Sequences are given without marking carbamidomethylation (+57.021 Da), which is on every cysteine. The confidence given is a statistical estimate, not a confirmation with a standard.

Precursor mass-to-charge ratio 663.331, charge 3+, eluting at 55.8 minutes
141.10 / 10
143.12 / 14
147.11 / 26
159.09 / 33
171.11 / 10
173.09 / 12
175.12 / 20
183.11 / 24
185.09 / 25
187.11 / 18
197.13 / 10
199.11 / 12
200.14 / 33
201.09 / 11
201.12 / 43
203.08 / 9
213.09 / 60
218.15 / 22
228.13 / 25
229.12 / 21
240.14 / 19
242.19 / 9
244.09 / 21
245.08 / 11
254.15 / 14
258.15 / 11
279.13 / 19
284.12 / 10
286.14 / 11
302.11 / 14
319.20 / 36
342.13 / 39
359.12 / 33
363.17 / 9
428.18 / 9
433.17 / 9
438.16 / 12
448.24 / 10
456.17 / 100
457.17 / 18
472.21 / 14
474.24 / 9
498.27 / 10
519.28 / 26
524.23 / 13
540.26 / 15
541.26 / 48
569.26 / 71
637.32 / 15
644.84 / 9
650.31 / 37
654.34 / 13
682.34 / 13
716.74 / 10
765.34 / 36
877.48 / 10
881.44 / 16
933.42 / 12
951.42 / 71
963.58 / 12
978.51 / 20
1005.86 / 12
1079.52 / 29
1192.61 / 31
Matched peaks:
ion	m/z
y1 +K	147.11
y2 +A	218.15
y3 +T	319.20
y4 +E	448.24
y5 +A	519.28
y6 +M	650.31
y7 +D	765.34
y8 +W	951.42
y9 +K	1079.52
y9++	540.26
y10 +L	1192.61
b3 +AGV	228.13
b6 +PDE	569.26
y2-NH3	201.12
y8-H2O	933.42
y11-NH3++	644.84
a3	200.14
a6	541.26
int TA	173.09
int PD-CO	185.09
int VP	197.13
int AE	201.09
int MA	203.08
int PD	213.09
int LK	242.19
int EN	244.09
int DE	245.08
int GVP	254.15
int WD	302.11
int PDE	342.13
int DEN	359.12
int PDEN	456.17
int DENI	472.21
int PDENIL	682.34
immonium W	159.09
Possible sequences:
* AGVPDENILKWDMAETAK (firm)
Mods: none
Calculated monoisotopic mass: 1986.9721 Da
Share of listed intensity explained: 72%
Protein: Saccharopine dehydrogenase [NAD(+), L-lysine-forming] (MMYC01_209256, A0A175VVA7)
Protein positions: 206-223
Organism: Madurella mycetomatis
Precursor neutral mass: 1986.971 Da

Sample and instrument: This one is from Madurella mycetomatis. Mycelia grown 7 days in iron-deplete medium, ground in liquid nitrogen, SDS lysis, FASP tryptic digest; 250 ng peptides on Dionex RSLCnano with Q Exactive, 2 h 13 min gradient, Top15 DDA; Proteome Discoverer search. Sample conditions: strain: MM55; material: mycelia; treatment: iron limitation; time: 7 days; medium: iron-deplete yeast nitrogen base with glucose and glutamine, pH 6.5; extract: SDS lysate, FASP tryptic digest. Proteins were proteolysed with trypsin. Spectra from Q Exactive, fragmentation method HCD.